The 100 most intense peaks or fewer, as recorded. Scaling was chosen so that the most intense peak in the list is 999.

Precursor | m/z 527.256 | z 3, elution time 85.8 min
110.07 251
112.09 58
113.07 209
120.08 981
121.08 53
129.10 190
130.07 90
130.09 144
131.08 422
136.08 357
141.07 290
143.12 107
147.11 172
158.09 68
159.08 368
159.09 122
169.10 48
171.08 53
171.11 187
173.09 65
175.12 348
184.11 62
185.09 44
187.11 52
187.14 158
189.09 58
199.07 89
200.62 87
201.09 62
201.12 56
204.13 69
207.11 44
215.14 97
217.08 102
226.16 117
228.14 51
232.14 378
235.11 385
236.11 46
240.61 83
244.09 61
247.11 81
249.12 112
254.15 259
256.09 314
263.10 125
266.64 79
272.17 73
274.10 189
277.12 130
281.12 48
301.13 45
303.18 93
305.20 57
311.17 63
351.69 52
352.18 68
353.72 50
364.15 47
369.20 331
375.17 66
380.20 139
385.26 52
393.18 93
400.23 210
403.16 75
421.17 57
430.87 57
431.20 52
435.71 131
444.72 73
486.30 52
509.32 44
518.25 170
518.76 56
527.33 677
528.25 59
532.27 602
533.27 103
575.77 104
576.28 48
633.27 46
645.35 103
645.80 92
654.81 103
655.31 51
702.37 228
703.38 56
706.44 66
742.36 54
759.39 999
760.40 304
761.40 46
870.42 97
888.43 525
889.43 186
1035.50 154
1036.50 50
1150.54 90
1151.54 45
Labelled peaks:
110.07  immonium H
112.09  immonium R-NH3
120.08  immonium F
121.08  immonium F iso1
131.08  a2+
136.08  immonium Y
141.07  b2-H2O+
143.12  internal LG-CO
158.09  y1-NH3+
159.08  b2+
171.11  internal LG
175.12  y1+
187.14  internal TL-CO
215.14  internal TL
228.14  internal GGI
232.14  y2+
235.11  internal DF-CO
236.11  internal DF-CO iso1
244.09  internal EGG
249.12  internal FE-CO
254.15  b3-H2O+
256.09  internal GTD-H2O
263.10  internal DF
266.64  y4++
274.10  internal GTD
277.12  internal FE
301.13  internal YH
311.17  b4-H2O+
351.69  y6++
352.18  y3-NH3+
364.15  internal TDF
369.20  y3+
380.20  y7++
421.17  internal GTDF
435.71  y8-H2O++
444.72  y8++
518.25  y9++
518.76  y9++ iso1
532.27  y4+
533.27  y4+ iso1
575.77  y10++
645.35  y5+
645.80  y12-H2O++
654.81  y12++
655.31  y12++ iso1
702.37  y6+
742.36  y7-NH3+
759.39  y7+
760.40  y7+ iso1
761.40  y7+ iso2
870.42  y8-H2O+
888.43  y8+
889.43  y8+ iso1
1035.50  y9+
1036.50  y9+ iso1
1150.54  y10+
1151.54  y10+ iso1
Sequence: GTLGTDFEGGIYHGR, probability 0.99
PTMs: none
Theoretical neutral mass: 1578.7427 Da
Intensity explained: 73%
Cleavages seen: 12 of 14
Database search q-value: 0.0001
Taxon: Caenorhabditis elegans
Order taken from the database: G1-T2, G4-T5

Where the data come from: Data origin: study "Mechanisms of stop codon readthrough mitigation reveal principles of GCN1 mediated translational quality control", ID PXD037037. Species in the dataset: Caenorhabditis elegans and Homo sapiens. The peptides come from proteins digested with trypsin. Tandem mass spectra were obtained on Q Exactive HF by means of HCD fragmentation.